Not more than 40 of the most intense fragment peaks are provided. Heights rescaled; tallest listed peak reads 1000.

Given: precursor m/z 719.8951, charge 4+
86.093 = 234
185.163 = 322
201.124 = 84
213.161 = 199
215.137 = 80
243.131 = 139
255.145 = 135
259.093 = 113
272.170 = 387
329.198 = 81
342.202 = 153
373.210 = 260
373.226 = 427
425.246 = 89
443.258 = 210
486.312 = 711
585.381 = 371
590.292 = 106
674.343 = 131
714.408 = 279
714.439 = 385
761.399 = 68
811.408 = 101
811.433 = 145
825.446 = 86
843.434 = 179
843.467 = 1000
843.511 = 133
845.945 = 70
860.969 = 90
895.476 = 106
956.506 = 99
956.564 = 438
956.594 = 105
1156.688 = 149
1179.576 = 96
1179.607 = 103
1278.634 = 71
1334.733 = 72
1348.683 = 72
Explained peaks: 272.170 y2; 373.226 y3; 486.312 y4; 585.381 y5; 714.408 y6; 843.467 y7; 956.564 y8; 1156.688 y10; 213.161 b2; 342.202 b3; 443.258 b4; 811.408 b15^2; 255.145 y2-NH3; 825.446 y7-H2O; 425.246 b4-H2O; 895.476 b17-H2O^2; 185.163 a2; 201.124 TV internal; 259.093 EE internal
Potential peptides:
* VLETPQEIHTVSSEAVSLLEEVITPR (confidence 0.90)
Mods: none; Elemental formula: C126H210N32O44; Share of listed intensity explained: 66%; Residues the ladder does not order: V1-L2, P5-A15, S17-L18, P25-R26

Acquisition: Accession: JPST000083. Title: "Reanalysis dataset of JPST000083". The sample originates from Homo sapiens. Experimental condition: strain: 414C2 induced pluripotent stem cell line; material: cells. The digestion used trypsin. Acquisition was done on TripleTOF 5600.